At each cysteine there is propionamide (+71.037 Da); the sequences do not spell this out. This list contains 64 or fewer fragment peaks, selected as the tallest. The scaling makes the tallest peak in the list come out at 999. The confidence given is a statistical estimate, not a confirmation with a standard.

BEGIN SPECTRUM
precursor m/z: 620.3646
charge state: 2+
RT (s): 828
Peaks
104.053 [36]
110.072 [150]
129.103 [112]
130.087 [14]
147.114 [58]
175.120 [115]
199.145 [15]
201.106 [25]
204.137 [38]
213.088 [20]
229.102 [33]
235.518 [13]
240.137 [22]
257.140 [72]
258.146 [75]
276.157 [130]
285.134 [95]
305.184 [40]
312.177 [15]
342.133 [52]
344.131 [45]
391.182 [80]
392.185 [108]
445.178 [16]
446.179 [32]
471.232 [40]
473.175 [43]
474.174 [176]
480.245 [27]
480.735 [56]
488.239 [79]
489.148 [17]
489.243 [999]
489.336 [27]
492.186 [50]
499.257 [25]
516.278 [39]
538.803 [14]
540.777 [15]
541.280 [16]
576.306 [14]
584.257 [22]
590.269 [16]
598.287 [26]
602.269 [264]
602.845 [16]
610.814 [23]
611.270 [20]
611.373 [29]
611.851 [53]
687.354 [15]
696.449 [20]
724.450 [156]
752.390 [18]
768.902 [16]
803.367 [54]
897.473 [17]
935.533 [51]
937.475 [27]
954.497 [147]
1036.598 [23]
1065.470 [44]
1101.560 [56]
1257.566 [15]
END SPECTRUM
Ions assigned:
147.11,y1
204.14,y2
305.18,y3
516.28,y5
687.35,y7
724.45,b7
935.53,b9
1036.60,b10
129.10,y1-H2O
130.09,y1-NH3
499.26,y5-NH3
538.80,b11-NH3++
611.37,prec-H2O++
611.85,prec-NH3++
Match: RIVLAGNPNTGK
Confidence: probable, 90%
Mods: none
Calculated monoisotopic mass: 1238.7095 Da
Backbone bonds with an ion: 5 of 11
Residues whose order the peaks leave open: R1-A5, G6-N7, P8-N9

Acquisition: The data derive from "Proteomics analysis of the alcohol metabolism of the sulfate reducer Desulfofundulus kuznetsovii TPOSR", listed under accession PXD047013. The sample analysed here came from Desulfofundulus sp. TPOSR. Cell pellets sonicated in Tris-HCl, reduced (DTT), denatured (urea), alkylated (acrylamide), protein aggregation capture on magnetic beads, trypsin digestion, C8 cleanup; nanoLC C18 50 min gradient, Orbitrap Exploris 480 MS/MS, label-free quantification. Conditions of this sample: strain: TPOSR (DSM 110707); genome: GCF_011393055.1; material: cells; treatment: lactate (20 mM) as electron donor; time: mid-exponential phase. Proteolysis: trypsin. Peptides were fragmented with HCD and the spectra were recorded on Orbitrap Exploris 480.